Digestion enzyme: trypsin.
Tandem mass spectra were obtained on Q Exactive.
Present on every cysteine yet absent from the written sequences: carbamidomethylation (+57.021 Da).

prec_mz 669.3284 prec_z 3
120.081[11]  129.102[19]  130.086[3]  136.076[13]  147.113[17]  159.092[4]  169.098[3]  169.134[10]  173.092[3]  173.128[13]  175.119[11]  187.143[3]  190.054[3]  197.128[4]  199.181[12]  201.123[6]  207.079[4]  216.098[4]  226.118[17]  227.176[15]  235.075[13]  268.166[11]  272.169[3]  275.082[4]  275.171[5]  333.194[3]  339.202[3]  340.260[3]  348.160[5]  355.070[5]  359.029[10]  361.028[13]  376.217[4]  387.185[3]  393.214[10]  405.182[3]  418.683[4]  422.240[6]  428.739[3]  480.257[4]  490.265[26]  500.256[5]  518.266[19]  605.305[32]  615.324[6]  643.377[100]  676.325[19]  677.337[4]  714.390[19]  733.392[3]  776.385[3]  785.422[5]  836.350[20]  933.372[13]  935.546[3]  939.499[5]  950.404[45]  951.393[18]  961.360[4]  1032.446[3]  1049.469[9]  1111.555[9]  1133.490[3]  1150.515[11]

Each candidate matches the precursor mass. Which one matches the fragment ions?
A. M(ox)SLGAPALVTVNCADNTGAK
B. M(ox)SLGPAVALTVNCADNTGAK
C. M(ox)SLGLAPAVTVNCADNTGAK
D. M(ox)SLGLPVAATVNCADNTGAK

D
Matched b and y ion counts: 13 for A, 13 for B, 14 for C and 17 for D.

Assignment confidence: 99%
Assigned peaks: {"129.102": "y1-H2O", "130.086": "y1-NH3", "147.113": "y1", "169.134": "internal-PV-CO", "173.092": "internal-AT", "197.128": "internal-PV", "201.123": "y2-NH3", "207.079": "a2", "216.098": "internal-NT", "235.075": "b2", "268.166": "internal-GLP", "275.082": "internal-NC", "275.171": "y3", "339.202": "internal-PVAA", "348.160": "b3", "376.217": "y4", "405.182": "b4", "418.683": "y8^2", "490.265": "y5", "500.256": "b5-H2O", "518.266": "b5", "615.324": "b6", "676.325": "y7", "714.390": "b7", "785.422": "b8", "836.350": "y8", "933.372": "y9-NH3", "939.499": "b10-H2O", "950.404": "y9", "1032.446": "y10-NH3", "1049.469": "y10", "1133.490": "y11-NH3", "1150.515": "y11"}